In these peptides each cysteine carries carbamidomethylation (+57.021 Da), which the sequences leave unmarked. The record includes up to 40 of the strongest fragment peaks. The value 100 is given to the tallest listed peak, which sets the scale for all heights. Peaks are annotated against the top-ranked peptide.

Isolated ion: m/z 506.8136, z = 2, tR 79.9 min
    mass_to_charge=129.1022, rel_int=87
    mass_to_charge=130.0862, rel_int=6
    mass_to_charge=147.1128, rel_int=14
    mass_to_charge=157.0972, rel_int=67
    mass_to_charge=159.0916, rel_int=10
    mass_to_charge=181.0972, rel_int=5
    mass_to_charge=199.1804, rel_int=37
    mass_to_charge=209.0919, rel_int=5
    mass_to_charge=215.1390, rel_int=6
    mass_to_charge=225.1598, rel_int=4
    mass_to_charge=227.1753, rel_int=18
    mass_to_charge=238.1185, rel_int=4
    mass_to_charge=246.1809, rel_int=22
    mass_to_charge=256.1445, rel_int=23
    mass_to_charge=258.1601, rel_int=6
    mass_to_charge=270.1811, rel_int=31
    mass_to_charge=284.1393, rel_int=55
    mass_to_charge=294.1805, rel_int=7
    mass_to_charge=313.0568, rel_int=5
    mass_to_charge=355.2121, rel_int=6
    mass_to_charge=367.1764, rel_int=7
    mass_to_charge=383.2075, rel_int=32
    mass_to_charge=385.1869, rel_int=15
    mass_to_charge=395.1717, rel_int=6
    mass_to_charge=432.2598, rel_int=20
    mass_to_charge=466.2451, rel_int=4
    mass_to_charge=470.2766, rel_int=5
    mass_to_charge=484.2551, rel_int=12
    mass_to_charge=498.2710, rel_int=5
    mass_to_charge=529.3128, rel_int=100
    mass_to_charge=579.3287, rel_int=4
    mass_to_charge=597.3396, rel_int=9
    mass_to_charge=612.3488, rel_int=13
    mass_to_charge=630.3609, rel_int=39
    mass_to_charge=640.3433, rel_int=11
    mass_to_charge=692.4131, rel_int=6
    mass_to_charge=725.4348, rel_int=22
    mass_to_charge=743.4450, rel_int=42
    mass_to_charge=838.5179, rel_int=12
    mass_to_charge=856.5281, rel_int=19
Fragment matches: 129.1022 (a1); 130.0862 (y1-NH3); 147.1128 (y1); 157.0972 (b1); 159.0916 (imm(W)); 199.1804 (internal LL-CO); 215.1390 (internal LT); 227.1753 (internal LL); 246.1809 (y2); 256.1445 (internal PW-CO); 270.1811 (b2); 284.1393 (internal PW); 367.1764 (internal TPW-H2O); 383.2075 (internal PWV); 385.1869 (internal TPW); 432.2598 (y3); 484.2551 (internal TPWV); 498.2710 (internal LTPW); 529.3128 (y4); 612.3488 (y5-H2O); 630.3609 (y5); 725.4348 (y6-H2O); 743.4450 (y6); 838.5179 (y7-H2O); 856.5281 (y7)
First choice: [Carbamyl]-LLLTPWVK (confident, 99%)
PTMs: carbamylation on the N-terminus
Calculated monoisotopic mass: 1011.6117 Da
Precursor error: +0.9 ppm
From protein: Eukaryotic translation initiation factor 3 subunit A (EIF3A, Q14152)
Residues: 144-151
Observed mass: 1011.613 Da
Order taken from the database: none

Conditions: The sample originates from Homo sapiens. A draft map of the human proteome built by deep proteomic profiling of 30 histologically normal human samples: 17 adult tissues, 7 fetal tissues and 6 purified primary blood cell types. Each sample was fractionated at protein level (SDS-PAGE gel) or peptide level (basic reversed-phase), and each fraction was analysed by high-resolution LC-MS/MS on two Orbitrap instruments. Recorded for this sample: clinical group: histologically normal; time: adult; material: CD4+ T cells; extract: basic reversed-phase peptide fractionation; method: basic reversed-phase fractionation, LTQ Orbitrap Elite; fraction: 04. The peptides result from digestion with trypsin. Fragmentation used: HCD.